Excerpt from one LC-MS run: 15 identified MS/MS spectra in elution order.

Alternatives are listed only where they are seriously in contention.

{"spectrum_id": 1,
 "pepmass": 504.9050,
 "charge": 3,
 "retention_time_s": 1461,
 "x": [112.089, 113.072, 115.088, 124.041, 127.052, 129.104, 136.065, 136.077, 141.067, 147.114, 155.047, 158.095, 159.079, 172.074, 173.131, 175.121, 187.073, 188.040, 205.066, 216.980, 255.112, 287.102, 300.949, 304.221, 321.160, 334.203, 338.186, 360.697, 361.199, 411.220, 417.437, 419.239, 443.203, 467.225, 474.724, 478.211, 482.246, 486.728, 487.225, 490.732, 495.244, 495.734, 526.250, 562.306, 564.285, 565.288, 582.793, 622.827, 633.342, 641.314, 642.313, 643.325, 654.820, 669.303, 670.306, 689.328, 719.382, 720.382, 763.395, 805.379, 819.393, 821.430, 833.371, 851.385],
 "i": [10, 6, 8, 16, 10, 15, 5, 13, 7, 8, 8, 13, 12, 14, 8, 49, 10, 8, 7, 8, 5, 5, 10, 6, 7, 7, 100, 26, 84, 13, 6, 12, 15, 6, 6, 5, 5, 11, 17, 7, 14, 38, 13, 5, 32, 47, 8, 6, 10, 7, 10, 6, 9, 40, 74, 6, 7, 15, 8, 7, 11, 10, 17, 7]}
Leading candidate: GM[Oxidation]GSIAAM[Oxidation]EAGSKDR (0.90)
Interpreted peaks: y1 = 175.121; y10++ = 526.250; y1-NH3 = 158.095; y6 = 633.342; imm(R-NH3) = 112.089; y13++ = 654.820; y11++ = 582.793; b2 = 205.066; b2-CH4SO = 141.067; y9++ = 490.732

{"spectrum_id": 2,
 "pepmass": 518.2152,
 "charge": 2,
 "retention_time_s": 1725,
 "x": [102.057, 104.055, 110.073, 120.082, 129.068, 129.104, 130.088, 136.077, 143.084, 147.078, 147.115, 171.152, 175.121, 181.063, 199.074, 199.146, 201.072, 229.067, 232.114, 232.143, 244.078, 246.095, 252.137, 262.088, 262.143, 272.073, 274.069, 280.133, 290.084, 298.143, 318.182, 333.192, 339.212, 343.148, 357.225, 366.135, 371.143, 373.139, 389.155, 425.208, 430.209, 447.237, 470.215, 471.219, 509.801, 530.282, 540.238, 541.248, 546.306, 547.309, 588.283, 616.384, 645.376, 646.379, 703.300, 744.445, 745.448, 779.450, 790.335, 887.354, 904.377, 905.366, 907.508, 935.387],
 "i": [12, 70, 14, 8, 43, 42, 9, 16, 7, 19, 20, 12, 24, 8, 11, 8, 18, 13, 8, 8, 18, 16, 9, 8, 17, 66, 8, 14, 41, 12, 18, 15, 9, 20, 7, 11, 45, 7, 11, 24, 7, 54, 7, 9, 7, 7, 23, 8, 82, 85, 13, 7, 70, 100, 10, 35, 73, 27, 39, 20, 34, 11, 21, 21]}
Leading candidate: MNSYDYDK (0.99)
Interpreted peaks: imm(M) = 104.055; y1-H2O = 129.104; y6 = 790.335; y7 = 904.377; y3 = 425.208; y4 = 540.238; y7-NH3 = 887.354; y1 = 147.115; y5-H2O++ = 343.148; y2 = 262.143; b2 = 246.095; imm(Y) = 136.077; b2-NH3 = 229.067; int(SYD) = 366.135; y5 = 703.300; y1-NH3 = 130.088

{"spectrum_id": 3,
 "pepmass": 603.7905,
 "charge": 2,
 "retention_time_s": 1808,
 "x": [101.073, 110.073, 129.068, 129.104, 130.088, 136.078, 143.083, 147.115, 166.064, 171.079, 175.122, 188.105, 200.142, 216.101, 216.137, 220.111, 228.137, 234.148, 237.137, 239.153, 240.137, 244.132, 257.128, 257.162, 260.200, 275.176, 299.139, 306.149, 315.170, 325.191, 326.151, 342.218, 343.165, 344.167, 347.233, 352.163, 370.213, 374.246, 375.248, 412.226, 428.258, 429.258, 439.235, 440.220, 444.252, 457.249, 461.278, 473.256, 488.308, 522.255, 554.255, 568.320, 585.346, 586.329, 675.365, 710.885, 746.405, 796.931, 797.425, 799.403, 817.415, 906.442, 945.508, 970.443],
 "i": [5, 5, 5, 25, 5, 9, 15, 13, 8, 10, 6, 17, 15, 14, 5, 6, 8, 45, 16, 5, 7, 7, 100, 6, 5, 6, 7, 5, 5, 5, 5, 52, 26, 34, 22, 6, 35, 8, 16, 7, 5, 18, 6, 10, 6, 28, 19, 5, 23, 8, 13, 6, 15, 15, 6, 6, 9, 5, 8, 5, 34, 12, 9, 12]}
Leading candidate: VHDYLQEM[Oxidation]R (0.90)
Interpreted peaks: b2 = 237.137; y8++ = 554.255; y7-CH4SO = 906.442; y7 = 970.443; imm(Y) = 136.078; y8-CH4SO++ = 522.255; b3 = 352.163; y1 = 175.122; imm(H) = 110.073; imm(Q) = 101.073

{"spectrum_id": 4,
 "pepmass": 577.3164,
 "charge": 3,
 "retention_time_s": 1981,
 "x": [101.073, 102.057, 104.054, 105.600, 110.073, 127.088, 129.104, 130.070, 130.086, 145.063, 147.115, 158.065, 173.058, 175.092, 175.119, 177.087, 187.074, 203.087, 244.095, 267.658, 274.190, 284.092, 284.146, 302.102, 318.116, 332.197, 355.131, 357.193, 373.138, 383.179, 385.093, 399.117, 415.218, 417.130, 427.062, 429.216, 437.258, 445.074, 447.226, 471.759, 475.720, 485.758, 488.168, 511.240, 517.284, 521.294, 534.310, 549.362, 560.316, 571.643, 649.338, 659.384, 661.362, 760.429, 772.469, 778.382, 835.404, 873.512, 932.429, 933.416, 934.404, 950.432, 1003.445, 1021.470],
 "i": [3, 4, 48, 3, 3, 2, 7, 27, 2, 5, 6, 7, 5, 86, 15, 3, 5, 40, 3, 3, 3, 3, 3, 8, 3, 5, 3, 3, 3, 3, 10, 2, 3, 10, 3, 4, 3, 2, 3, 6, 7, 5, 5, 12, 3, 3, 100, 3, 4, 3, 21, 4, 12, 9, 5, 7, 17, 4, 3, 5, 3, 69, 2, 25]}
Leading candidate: RAEKNEELVTLDGQK (0.90)
Interpreted peaks: y6 = 661.362; y7 = 760.429; y1-H2O = 129.104; y1 = 147.115; y3 = 332.197; b8++ = 485.758; y8 = 873.512; b7++ = 429.216; imm(E) = 102.057; y5 = 560.316; imm(Q) = 101.073; b3 = 357.193; y4 = 447.226; prec-NH3+++ = 571.643; y8++ = 437.258; y1-NH3 = 130.086

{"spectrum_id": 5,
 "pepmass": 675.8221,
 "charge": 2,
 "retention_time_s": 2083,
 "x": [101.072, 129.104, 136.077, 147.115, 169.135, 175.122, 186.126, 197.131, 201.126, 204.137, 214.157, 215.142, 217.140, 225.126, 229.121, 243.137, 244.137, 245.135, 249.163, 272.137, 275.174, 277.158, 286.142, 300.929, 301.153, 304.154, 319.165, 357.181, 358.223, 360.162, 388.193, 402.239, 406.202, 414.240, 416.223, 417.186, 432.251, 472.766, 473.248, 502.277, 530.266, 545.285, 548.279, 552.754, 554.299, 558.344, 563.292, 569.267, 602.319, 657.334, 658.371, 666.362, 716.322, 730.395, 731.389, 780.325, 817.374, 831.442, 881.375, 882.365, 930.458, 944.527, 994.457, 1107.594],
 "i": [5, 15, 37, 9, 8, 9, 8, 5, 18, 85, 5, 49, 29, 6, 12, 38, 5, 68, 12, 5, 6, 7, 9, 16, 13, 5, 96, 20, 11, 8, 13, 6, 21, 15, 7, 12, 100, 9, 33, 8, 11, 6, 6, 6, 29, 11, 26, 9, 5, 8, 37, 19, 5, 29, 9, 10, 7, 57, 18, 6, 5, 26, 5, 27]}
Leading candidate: DIQITGDDAM[Oxidation]QK (0.90)
Interpreted peaks: b3 = 357.181; a2 = 201.126; y8 = 881.375; y1-H2O = 129.104; b2 = 229.121; y7 = 780.325; y1 = 147.115; y8-CH4SO = 817.374; y10-H2O++ = 552.754; y2 = 275.174; imm(Q) = 101.072; y9 = 994.457; y9-CH4SO = 930.458

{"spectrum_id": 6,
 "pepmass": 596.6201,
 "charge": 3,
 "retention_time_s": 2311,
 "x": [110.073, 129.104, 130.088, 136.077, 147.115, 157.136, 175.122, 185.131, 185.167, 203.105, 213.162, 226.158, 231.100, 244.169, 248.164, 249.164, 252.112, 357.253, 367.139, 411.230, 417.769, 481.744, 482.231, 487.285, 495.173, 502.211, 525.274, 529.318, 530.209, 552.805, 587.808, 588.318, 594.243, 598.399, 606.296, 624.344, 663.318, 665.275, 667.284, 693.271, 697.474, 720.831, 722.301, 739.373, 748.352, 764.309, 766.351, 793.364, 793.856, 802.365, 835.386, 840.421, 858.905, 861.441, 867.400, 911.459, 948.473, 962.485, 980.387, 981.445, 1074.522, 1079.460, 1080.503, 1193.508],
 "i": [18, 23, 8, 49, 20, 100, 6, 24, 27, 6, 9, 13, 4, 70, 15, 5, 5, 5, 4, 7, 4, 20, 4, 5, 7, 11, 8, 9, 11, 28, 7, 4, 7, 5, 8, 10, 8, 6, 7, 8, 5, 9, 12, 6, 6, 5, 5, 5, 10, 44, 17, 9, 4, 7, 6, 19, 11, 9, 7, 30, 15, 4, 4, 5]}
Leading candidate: ALYDNHYATDVNYTK (0.99)
Interpreted peaks: a2 = 157.136; imm(Y) = 136.077; y13++ = 802.365; b2 = 185.131; y1-H2O = 129.104; y1 = 147.115; y8 = 911.459; imm(H) = 110.073; y9 = 1074.522; y2 = 248.164; int(YDNH) = 530.209; y5 = 624.344; y13-NH3++ = 793.856; y12++ = 720.831; y7 = 840.421; y11++ = 663.318; y4 = 525.274; y10++ = 606.296; y1-NH3 = 130.088; y3 = 411.230; y6 = 739.373; int(NH) = 252.112; y13-H2O++ = 793.364; y14++ = 858.905; int(DNH) = 367.139

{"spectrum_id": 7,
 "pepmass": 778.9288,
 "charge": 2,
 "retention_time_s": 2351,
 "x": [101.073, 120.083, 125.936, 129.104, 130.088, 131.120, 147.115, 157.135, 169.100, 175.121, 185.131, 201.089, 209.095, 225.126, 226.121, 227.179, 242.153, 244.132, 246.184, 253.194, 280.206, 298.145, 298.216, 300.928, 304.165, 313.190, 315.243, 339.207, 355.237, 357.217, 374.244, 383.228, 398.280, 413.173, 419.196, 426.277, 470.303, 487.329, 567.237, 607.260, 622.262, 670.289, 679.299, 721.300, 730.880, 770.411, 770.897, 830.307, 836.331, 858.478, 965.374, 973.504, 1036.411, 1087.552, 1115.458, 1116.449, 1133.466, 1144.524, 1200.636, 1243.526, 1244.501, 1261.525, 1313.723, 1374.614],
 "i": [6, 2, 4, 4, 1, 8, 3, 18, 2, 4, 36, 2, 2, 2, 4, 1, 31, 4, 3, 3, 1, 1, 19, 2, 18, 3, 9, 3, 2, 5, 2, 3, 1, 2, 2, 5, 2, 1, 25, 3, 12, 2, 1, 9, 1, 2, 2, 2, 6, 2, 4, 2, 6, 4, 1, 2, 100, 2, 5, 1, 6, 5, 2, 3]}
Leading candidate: DKLLNDNEQLQVK (0.90)
Interpreted peaks: imm(Q) = 101.073; b3 = 357.217; y10 = 1200.636; y9 = 1087.552; b2-H2O = 226.121; y1-H2O = 129.104; b2 = 244.132; b3-H2O = 339.207; y1 = 147.115; y2 = 246.184; y11 = 1313.723; prec-NH3++ = 770.411; y8 = 973.504; b4 = 470.303; y3 = 374.244; y7 = 858.478; y4 = 487.329; y1-NH3 = 130.088

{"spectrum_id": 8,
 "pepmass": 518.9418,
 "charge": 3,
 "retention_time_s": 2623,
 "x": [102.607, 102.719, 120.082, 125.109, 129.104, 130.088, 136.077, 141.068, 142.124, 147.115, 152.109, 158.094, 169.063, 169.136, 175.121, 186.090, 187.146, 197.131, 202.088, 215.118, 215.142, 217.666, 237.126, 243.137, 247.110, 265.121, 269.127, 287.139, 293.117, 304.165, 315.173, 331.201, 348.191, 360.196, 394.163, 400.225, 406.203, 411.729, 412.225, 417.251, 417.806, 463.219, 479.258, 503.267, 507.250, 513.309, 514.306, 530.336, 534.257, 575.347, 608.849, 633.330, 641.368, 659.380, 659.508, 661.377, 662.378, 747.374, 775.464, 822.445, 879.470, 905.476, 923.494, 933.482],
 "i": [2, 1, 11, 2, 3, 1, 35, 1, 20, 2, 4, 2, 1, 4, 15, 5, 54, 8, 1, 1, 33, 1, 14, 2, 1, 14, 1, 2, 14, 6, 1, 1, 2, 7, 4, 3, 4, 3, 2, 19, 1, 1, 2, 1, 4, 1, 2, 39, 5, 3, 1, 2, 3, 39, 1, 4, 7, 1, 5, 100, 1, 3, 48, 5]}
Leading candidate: SKGAAVFFNVADSNK (0.90)
Interpreted peaks: imm(F) = 120.082; y5 = 534.257; b7 = 661.377; b9-NH3 = 905.476; y1-H2O = 129.104; y1 = 147.115; b6 = 514.306; y3 = 348.191; y6 = 633.330; y7 = 747.374; y4 = 463.219; y1-NH3 = 130.088

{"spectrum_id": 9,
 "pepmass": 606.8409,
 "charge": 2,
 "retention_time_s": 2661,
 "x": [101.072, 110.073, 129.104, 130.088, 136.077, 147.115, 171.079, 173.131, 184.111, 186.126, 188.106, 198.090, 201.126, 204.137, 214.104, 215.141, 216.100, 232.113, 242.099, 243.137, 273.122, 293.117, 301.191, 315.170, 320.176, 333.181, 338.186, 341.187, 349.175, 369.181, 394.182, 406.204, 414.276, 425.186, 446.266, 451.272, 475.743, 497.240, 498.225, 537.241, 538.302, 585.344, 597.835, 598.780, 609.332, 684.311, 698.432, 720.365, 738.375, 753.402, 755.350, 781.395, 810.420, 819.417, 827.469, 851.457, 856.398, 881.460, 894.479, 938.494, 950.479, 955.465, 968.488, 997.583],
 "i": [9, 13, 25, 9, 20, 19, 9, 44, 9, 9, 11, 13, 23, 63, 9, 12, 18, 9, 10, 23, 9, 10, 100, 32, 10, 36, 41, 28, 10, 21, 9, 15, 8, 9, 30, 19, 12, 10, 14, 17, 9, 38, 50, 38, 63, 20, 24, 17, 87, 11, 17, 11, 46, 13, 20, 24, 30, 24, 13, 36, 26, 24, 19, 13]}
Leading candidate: QSGLEIGNLPGK (0.99)
Interpreted peaks: y3 = 301.191; y2 = 204.137; prec-H2O++ = 597.835; y6 = 585.344; y1-H2O = 129.104; y7 = 698.432; b4-NH3 = 369.181; y8 = 827.469; y1 = 147.115; b2 = 216.100; b5-NH3 = 498.225; b2-H2O = 198.090; y10 = 997.583; b9-H2O = 894.479; b8-H2O = 781.395; a2 = 188.106; b5-H2O = 497.240; y1-NH3 = 130.088; a1 = 101.072; b3 = 273.122; y2-H2O = 186.126; y4 = 414.276
Looks chimeric with: LSHISTGGGASLEYLEGK, charge 3, m/z 606.99; its peaks: b2 = 201.126; y3 = 333.181; b3 = 338.186; y4 = 446.266; b4 = 451.272; b5 = 538.302; y5 = 609.332; y6 = 738.375; b8 = 753.402; b9 = 810.420; y7 = 851.457; b10 = 881.460; y8 = 938.494; b11 = 968.488

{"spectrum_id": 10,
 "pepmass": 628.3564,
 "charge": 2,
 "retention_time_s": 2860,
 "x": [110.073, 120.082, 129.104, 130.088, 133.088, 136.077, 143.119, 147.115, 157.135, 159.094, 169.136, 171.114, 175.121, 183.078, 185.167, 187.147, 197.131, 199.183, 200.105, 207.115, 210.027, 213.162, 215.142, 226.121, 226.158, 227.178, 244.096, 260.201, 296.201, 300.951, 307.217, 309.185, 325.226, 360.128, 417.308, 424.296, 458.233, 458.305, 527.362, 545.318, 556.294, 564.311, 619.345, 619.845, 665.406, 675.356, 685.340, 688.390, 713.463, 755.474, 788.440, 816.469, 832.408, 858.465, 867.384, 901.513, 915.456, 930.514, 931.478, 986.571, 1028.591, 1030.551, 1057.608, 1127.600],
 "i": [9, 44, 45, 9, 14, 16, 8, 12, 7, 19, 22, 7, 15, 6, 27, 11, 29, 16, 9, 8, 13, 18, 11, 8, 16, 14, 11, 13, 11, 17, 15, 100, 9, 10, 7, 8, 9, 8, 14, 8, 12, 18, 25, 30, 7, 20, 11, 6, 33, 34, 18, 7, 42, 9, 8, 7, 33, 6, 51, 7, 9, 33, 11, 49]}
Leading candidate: KPVVFEAYFR (0.99)
Interpreted peaks: y7 = 931.478; y9 = 1127.600; imm(F) = 120.082; y6 = 832.408; y8 = 1030.551; prec-NH3++ = 619.845; prec-H2O++ = 619.345; y9++ = 564.311; b2 = 226.158; imm(Y) = 136.077; b3-H2O = 307.217; y1 = 175.121; y4 = 556.294; y5 = 685.340; int(PVV) = 296.201; b3 = 325.226; b4 = 424.296

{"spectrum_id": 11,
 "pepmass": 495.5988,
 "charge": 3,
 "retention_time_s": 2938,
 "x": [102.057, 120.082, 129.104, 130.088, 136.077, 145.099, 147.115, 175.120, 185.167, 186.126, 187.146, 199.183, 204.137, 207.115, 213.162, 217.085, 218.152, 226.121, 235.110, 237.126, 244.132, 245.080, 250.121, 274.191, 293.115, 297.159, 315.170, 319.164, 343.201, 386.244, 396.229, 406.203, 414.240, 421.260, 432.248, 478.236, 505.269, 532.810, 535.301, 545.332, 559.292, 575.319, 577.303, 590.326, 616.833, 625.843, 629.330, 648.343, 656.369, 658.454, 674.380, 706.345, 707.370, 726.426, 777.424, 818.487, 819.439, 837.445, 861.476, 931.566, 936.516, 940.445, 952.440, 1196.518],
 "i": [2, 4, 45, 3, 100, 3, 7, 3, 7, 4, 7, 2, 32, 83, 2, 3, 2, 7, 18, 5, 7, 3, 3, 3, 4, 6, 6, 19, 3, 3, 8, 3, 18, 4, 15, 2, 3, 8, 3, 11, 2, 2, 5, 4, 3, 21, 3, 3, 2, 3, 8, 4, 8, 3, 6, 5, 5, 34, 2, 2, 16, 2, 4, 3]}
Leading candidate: AYADKVYEIIDGK (0.99)
Interpreted peaks: imm(Y) = 136.077; a2 = 207.115; y1-H2O = 129.104; y7 = 837.445; y2 = 204.137; y11++ = 625.843; y3 = 319.164; y4-H2O = 414.240; b2 = 235.110; y8 = 936.516; y4 = 432.248; y5 = 545.332; y9++ = 532.810; y6 = 674.380; y12++ = 707.370; int(DK) = 244.132; y1 = 147.115; int(ADK) = 315.170; y7-H2O = 819.439; y10++ = 590.326; y2-H2O = 186.126; int(YE) = 293.115; b7++ = 406.203; y1-NH3 = 130.088; b6 = 648.343; int(DKV) = 343.201; int(VYEI) = 505.269; y11-H2O++ = 616.833; int(YADK) = 478.236; imm(E) = 102.057; y6-H2O = 656.369; b8 = 940.445

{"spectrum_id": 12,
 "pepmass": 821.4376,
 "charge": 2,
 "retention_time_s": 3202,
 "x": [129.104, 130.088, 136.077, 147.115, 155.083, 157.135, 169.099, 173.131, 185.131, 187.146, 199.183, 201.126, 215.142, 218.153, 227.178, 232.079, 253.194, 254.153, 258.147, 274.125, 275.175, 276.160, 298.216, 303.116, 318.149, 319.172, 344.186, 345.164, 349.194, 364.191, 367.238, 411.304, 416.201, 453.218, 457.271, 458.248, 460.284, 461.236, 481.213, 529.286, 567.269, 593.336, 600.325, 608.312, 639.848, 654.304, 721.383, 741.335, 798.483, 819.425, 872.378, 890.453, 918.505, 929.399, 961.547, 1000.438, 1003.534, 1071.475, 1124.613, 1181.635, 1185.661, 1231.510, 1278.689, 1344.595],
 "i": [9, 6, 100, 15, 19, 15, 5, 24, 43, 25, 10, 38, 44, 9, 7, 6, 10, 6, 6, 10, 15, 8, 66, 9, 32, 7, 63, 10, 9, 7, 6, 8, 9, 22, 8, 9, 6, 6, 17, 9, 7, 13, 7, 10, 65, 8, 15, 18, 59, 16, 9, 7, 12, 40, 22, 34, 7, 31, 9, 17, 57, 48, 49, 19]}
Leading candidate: SLYPGYYPQLAIEK (0.99)
Interpreted peaks: imm(Y) = 136.077; int(LAI) = 298.216; y11++ = 639.848; y7 = 798.483; y11 = 1278.689; b2 = 201.126; int(YPG) = 318.149; a2 = 173.131; y8 = 961.547; y10 = 1181.635; int(YPGY) = 481.213; y12++ = 721.383; y1 = 147.115; y1-H2O = 129.104; y9 = 1124.613; y2 = 276.160; b3 = 364.191; y2-H2O = 258.147; y4 = 460.284; y1-NH3 = 130.088
Looks chimeric with: TLEIPAVVGSEVATQK, charge 2, m/z 821.47; its peaks: b2 = 215.142; y2 = 275.175; b3 = 344.186; b4 = 457.271; y9 = 918.505; y12 = 1185.661

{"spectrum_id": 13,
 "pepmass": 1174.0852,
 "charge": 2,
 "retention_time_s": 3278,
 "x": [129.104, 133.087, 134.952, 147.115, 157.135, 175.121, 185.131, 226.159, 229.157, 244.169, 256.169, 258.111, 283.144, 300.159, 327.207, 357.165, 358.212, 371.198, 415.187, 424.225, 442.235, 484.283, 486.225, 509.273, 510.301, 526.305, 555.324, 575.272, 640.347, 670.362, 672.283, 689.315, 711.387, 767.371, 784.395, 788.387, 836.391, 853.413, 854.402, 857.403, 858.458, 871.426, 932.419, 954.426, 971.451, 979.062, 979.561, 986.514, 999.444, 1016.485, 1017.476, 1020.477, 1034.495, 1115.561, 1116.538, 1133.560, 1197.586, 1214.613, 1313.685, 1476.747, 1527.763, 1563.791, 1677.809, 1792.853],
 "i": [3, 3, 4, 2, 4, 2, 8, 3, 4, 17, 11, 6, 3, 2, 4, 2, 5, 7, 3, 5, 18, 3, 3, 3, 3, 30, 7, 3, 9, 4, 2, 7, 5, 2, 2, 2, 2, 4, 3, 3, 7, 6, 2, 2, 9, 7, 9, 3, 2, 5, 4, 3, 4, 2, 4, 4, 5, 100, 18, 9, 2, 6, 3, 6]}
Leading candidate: ALAADIDNSYVPMQFANPANPK (0.99)
Interpreted peaks: y11 = 1214.613; y5 = 526.305; b5 = 442.235; y12 = 1313.685; y2 = 244.169; b3 = 256.169; y13 = 1476.747; y6 = 640.347; b2 = 185.131; y8 = 858.458; int(PMQFAN) = 689.315; b6 = 555.324; int(LAAD) = 371.198; y14 = 1563.791; y16 = 1792.853; int(AAD) = 258.111; b9 = 871.426; y11-NH3 = 1197.586; y3 = 358.212; y7 = 711.387; b5-H2O = 424.225; b10-H2O = 1016.485; a2 = 157.135; b11-NH3 = 1116.538; b11 = 1133.560; b4 = 327.207; b10 = 1034.495; b9-H2O = 853.413; int(ANP) = 283.144; int(PMQFA) = 575.272; b9-NH3 = 854.402; y9 = 986.514; y1-H2O = 129.104; y5-NH3 = 509.273; int(ADID) = 415.187; y2-H2O = 226.159; y1 = 147.115; b8-NH3 = 767.371; b8 = 784.395; int(ADI) = 300.159; int(PMQ) = 357.165

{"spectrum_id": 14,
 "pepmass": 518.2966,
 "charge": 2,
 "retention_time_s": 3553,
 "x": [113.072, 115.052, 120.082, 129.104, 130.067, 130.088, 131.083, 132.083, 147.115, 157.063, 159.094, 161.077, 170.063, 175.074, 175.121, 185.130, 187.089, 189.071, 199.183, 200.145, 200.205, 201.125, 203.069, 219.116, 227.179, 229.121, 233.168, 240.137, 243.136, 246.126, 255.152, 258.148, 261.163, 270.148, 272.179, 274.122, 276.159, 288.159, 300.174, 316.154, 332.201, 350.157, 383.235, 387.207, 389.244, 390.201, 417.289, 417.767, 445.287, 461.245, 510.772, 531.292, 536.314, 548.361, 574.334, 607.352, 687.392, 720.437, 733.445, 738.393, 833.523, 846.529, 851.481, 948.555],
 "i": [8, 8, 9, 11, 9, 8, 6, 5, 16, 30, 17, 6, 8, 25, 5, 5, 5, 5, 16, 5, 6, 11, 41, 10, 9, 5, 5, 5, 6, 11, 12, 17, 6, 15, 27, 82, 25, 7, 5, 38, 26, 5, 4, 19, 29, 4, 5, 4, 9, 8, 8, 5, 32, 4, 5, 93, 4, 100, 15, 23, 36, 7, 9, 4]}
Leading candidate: SDILAFLEK (0.99)
Interpreted peaks: y6 = 720.437; y5 = 607.352; b2 = 203.069; b3 = 316.154; y7 = 833.523; y4 = 536.314; y3 = 389.244; int(LAF) = 332.201; y2 = 276.159; a2 = 175.074; y2-H2O = 258.148; int(IL-CO) = 199.183; y1 = 147.115; y1-H2O = 129.104; int(DI-CO) = 201.125; int(AF) = 219.116; int(IL) = 227.179; int(ILAF) = 445.287; imm(F) = 120.082; int(AFLE) = 461.245; y1-NH3 = 130.088; a3 = 288.159; int(LE) = 243.136; int(FL) = 261.163; int(FL-CO) = 233.168; int(DI) = 229.121; int(LA) = 185.130; y8 = 948.555

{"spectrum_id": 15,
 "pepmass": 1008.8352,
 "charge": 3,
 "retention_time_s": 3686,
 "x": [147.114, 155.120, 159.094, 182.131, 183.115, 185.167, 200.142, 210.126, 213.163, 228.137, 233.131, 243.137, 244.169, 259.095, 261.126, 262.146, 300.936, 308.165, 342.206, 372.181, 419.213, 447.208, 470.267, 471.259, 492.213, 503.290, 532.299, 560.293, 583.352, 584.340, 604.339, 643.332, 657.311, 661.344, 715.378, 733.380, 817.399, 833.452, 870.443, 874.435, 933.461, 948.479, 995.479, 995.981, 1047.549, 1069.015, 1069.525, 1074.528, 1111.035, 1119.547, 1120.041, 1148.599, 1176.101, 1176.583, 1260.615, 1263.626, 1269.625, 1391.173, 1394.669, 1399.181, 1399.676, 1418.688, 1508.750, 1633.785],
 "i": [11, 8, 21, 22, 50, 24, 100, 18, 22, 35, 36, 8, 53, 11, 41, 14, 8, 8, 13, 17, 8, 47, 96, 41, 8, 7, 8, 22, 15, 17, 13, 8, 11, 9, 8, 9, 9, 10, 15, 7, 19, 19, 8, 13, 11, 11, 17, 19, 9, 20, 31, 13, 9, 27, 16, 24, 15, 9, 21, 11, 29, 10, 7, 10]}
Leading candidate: QVPYWLTFNEINTGTWGFHETGAIDK (0.99)
Interpreted peaks: a2 = 200.142; int(PYW) = 447.208; b2 = 228.137; y20++ 13C = 1120.041; y24++ 13C = 1399.676; int(PYWL) = 560.293; imm(W) = 159.094; y20++ = 1119.547; y10 = 1074.528; b2-H2O = 210.126; y19++ 13C = 1069.525; y11 = 1260.615; y8 = 870.443; y2 = 262.146; y18++ 13C = 995.981; y6 = 604.339; y1 = 147.114; b5-NH3 = 657.311; y24++ = 1399.181; y19++ = 1069.015; y15 = 1633.785; y13 = 1418.688; int(PYWLT) = 661.344; y7 = 733.380; y15++ = 817.399; y20-NH3++ = 1111.035; b3-NH3 = 308.165; y18++ = 995.479; y7-H2O = 715.378; int(TFNE) = 492.213; y5 = 503.290

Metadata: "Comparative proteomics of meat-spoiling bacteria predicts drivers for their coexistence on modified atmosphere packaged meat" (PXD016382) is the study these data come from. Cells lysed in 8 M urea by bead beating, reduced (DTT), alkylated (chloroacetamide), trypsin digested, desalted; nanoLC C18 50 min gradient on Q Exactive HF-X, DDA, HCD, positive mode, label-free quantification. Recorded for this sample: material: bacterial cells; medium: meat simulation medium; time: exponential growth phase. Proteolytic enzyme: trypsin. The measurements used Q Exactive HF-X as the mass spectrometer and HCD for fragmentation.